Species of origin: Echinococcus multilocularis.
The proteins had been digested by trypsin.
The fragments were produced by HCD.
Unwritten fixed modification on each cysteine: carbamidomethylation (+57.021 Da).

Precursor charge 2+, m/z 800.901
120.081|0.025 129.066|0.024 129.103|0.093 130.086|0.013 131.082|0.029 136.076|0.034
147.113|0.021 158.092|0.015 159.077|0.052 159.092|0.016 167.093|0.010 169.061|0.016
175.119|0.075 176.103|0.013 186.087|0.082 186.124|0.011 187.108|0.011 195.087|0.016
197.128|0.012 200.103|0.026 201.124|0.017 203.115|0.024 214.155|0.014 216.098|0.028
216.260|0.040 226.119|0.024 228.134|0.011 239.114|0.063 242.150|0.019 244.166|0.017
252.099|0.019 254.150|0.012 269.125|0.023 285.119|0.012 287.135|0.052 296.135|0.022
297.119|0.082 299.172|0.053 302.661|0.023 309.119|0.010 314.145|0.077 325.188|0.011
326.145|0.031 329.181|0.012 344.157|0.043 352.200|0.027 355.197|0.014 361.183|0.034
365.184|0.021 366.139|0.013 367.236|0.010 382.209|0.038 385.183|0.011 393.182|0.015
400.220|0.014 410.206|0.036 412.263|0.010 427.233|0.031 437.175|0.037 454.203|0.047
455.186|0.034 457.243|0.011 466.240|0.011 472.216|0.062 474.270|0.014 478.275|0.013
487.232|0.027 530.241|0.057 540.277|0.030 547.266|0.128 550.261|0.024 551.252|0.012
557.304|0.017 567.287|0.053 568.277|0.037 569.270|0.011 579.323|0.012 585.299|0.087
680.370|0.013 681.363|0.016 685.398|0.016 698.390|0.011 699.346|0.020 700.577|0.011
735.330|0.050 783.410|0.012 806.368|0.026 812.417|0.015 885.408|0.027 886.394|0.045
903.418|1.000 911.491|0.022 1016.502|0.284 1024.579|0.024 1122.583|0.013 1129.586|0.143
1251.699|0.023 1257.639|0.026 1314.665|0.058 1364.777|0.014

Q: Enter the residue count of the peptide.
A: Number of residues: 16.

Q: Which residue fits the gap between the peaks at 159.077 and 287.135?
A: The gap equals 128.058 and corresponds to glutamine (Q), which has a residue mass of 128.059.

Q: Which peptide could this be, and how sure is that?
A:
1. SAQGQIIPAGMPGSMR	secure

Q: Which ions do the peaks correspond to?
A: internal AG at 129.066, a_2 at 131.082, y_1-NH3 at 158.092, b_2 at 159.077, y_1 at 175.119, internal QG at 186.087, internal AQ at 200.103, internal QI-CO at 214.155, internal PAG at 226.119, internal QI at 242.150, b_3-H2O at 269.125, b_3 at 287.135, internal GQI at 299.172, internal QGQ at 314.145, b_4-H2O at 326.145, b_4 at 344.157, internal AQGQ at 385.183, internal QGQI at 427.233, b_5-H2O at 454.203, b_5-NH3 at 455.186, b_5 at 472.216, y_5-NH3 at 530.241, y_5 at 547.266, a_6 at 557.304, b_6-H2O at 567.287, b_6-NH3 at 568.277, b_6 at 585.299, b_7-H2O at 680.370, b_7-NH3 at 681.363, b_7 at 698.390, y_7 at 735.330, y_8 at 806.368, y_9-H2O at 885.408, y_9-NH3 at 886.394, y_9 at 903.418, y_10 at 1016.502, y_11 at 1129.586, y_12 at 1257.639, y_13 at 1314.665

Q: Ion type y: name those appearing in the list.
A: y1, y5, y7, y8, y9, y10, y11, y12 and y13.

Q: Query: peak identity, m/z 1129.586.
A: Ion y_11 is the peak at m/z 1129.586: the last 11 residues (IIPAGMPGSMR), charge 1+.